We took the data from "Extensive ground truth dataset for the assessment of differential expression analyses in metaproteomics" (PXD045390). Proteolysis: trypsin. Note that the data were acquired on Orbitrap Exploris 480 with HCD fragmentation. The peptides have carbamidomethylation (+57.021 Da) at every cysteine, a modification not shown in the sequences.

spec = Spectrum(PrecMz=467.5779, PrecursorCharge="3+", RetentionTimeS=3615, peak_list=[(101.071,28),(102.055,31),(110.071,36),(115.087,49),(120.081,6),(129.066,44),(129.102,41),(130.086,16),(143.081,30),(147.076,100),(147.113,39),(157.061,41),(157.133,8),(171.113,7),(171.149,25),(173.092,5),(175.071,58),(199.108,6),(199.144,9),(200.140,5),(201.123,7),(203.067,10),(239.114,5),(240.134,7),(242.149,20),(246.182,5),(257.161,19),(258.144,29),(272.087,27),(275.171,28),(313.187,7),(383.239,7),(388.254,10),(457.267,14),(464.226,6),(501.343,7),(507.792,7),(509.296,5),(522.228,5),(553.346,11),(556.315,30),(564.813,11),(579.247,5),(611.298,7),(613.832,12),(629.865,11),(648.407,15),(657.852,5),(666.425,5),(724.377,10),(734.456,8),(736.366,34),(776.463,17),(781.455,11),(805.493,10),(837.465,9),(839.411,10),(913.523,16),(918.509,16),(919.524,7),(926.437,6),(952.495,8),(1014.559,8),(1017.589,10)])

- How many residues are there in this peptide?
  Its length is 12 residues.

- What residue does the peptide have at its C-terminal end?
  Lysine [K].

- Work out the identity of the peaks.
  - y1, 147.113
- y2, 275.171
- y3, 388.254
- y4, 501.343
- y5, 648.407
- y6, 776.463
- y7, 913.523
- y7²⁺, 457.267
- y8²⁺, 507.792
- y9²⁺, 556.315
- y10²⁺, 613.832
- b2, 175.071
- y1-H2O, 129.102
- y1-NH3, 130.086
- y2-H2O, 257.161
- y2-NH3, 258.144
- b2-H2O, 157.061
- b3-H2O, 272.087
- a2, 147.076
- int PT-CO, 171.113
- int PT, 199.108
- int SD, 203.067
- int TH, 239.114
- int IQ, 242.149
- int PTHQ, 464.226
- int PTHQF, 611.298
- int PTHQFL, 724.377
- imm. Q, 101.071
- imm. H, 110.071
- imm. F, 120.081

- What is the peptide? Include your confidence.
  SSDPTHQFLIQK, 99%

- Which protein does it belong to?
  ATP synthase subunit a (atpB, Q1MKT2, Rhizobium johnstonii), residues 2 to 13; number of other genes with the same peptide: 1.